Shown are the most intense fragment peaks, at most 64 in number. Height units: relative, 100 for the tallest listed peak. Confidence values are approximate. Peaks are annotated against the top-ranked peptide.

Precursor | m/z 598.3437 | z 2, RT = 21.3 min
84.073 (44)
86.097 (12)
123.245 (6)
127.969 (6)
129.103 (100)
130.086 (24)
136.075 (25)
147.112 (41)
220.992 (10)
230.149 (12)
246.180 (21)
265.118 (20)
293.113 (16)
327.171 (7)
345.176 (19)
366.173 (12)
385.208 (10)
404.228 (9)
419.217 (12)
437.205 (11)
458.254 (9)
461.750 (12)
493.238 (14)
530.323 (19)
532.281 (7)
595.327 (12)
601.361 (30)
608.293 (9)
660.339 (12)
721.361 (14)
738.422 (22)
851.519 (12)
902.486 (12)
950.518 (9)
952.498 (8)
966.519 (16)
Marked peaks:
y1-H2O	129.103
y1	147.112
y6	601.361
y1-NH3	130.086
y7	738.422
y2	246.180
b3	345.176
y5	530.323
y9	966.519
b8(2+)	419.217
Imm-L/I	86.097
internal DLH	366.173
b2	230.149
b5	595.327
y8	851.519
b9	950.518
b4	458.254
b3-H2O	327.171
Proposed peptides: {"TKDLHAGNLVK": "99%"}
Modifications: none; Elemental formula: C52H90N16O16; Calculated monoisotopic mass: 1194.6721 Da; Mass error: +0.6 ppm; Intensity explained: 61%; Backbone bonds with an ion: 8 of 10; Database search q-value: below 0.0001; Protein match: Alanine--tRNA ligase (alaS, Q04JW5); Location: 824-834

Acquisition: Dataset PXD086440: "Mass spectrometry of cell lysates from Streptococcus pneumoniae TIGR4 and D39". Species listed for the study: Streptococcus pneumoniae TIGR4 and Streptococcus pneumoniae D39. Conditions of this sample: strain: D39; genotype: wild type; material: cell lysate; extract: size-exclusion fractions 4-5, >10 kDa, SDS-PAGE band. Digestion protease: trypsin. The instrument was Q Exactive HF.